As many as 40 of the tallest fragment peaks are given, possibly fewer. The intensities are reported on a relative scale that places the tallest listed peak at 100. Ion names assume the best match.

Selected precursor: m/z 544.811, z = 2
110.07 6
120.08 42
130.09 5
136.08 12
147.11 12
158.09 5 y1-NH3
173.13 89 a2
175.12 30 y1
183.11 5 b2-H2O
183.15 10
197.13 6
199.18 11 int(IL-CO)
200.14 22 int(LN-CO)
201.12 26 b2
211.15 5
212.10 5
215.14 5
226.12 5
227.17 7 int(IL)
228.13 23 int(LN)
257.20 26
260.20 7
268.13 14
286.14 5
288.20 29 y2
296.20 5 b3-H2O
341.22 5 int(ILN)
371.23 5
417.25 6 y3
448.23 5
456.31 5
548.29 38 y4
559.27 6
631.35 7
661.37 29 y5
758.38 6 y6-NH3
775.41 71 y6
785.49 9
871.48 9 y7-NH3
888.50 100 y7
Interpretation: SILNIMELR - firm, 99%
PTMs: none
Elemental formula: C47H85N13O14S
Monoisotopic mass: 1087.6060 Da

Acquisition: Material from Apis mellifera was analysed. Nurse bee antennae homogenized in liquid nitrogen, urea/thiourea/CHAPS lysis, trypsin digestion, high pH reversed-phase fractionation into 7 fractions; nano-LC-MS/MS on Q Exactive HF with EASY-nLC 1200; label-free quantification in PEAKS. Enzyme: trypsin.